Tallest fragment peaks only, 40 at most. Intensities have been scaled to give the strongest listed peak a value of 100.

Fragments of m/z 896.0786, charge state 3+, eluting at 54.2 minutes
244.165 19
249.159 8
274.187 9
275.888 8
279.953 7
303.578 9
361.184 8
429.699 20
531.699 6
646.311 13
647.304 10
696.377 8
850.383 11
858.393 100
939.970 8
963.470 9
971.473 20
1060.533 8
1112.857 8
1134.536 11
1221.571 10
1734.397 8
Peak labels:
- 274.187: y2
- 429.699: y7 2+
- 646.311: y5
- 850.383: b7
- 858.393: y7
- 963.470: b8
- 971.473: y8
- 1134.536: y9
- 1221.571: y10
Hits:
1. KNGNYC(+71.04)VLQMDQSYIPDENEVR [0.90]
Modified residues: propionamide on C6
Chemical formula: C113H176N32O40S2
Explained intensity: 64%
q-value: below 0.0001
Measured neutral mass: 2685.214 Da

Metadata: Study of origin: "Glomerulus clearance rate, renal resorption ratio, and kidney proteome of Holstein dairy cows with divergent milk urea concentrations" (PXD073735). Derived from Bos taurus. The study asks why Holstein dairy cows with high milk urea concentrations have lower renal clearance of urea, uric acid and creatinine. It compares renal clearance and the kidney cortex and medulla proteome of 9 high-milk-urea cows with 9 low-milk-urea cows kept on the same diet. Experimental condition: strain: German Holstein; material: kidney cortex and medulla; medium: total mixed ration, 15% crude protein. Protein cleavage by trypsin. Analysis was carried out on Q Exactive HF.